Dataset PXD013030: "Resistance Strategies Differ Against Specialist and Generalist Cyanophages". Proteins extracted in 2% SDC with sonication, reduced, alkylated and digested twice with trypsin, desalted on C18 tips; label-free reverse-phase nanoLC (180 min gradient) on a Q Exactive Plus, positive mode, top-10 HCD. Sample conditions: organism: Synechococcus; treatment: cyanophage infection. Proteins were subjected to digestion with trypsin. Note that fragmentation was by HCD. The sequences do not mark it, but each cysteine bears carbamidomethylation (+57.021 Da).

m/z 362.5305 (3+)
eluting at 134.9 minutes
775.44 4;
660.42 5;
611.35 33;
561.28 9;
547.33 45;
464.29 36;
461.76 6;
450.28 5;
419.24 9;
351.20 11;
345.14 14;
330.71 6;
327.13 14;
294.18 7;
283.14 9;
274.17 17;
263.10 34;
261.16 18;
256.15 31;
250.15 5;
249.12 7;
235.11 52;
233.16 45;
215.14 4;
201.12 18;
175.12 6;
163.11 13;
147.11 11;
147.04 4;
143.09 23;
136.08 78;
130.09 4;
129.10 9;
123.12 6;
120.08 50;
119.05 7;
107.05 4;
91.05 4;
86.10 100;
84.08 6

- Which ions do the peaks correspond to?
  84.08 (imm(K-NH3)); 86.10 (imm(L/I)); 120.08 (imm(F)); 129.10 (y1-H2O+); 130.09 (y1-NH3+); 136.08 (imm(Y)); 147.11 (y1+); 235.11 (FD-CO internal); 263.10 (FD internal); 274.17 (y4++); 283.14 (a2+); 330.71 (y5++); 450.28 (y3+); 461.76 (y7++); 547.33 (y4+); 660.42 (y5+); 775.44 (y6+)

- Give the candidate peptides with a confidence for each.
  YFDIPFRK 0.99

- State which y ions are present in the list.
  y1, y3, y4, y5, y6 and y7.

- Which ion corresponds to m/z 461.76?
  You are looking at y7++ at m/z 461.76, which corresponds to the last 7 residues (FDIPFRK), charge 2+.

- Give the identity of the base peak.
  The peak at m/z 86.10 comes from imm(L/I), that is, the immonium ion of leucine or isoleucine.